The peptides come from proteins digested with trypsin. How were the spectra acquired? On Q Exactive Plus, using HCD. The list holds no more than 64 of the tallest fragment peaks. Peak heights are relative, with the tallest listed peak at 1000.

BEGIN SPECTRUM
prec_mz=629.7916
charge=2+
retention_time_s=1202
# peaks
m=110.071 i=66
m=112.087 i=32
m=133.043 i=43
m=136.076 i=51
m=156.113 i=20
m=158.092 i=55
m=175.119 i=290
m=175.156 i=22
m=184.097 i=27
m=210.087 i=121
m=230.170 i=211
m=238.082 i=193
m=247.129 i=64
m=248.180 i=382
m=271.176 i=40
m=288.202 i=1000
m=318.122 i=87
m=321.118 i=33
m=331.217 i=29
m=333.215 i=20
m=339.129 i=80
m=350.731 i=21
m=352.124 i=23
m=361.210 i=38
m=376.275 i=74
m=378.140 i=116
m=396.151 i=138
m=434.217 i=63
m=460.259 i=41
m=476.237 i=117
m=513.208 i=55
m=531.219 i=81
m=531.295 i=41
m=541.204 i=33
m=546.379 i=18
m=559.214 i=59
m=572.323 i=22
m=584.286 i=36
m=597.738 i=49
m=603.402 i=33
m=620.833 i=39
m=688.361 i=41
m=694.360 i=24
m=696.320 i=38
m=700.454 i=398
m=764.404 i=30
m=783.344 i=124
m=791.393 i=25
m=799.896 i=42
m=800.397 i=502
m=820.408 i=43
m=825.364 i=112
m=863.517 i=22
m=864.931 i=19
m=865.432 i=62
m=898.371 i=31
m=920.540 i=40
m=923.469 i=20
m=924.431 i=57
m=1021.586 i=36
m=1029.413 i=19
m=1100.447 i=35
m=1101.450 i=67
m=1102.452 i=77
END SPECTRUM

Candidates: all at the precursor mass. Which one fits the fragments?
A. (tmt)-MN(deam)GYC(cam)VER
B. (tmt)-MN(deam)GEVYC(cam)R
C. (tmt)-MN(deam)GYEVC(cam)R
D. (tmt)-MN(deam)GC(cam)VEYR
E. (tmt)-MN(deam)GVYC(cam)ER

The answer is C. The number of matched b and y ions is 6 for A, 6 for B, 9 for C, 5 for D and 5 for E.

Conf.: firm
Fragment annotation: {"175.119": "y1 +R", "434.217": "y3 +VC(cam)", "783.344": "y6 +GYE", "898.371": "y7 +N(deam)", "361.210": "b1 +(tmt)-M", "476.237": "b2 +N(deam)", "696.320": "b4 +GY", "825.364": "b5 +E", "924.431": "b6 +V", "158.092": "y1-NH3", "318.122": "y2-NH3", "333.215": "a1", "112.087": "immonium R-NH3", "133.043": "immonium C(cam)", "136.076": "immonium Y", "230.170": "cleaved tag"}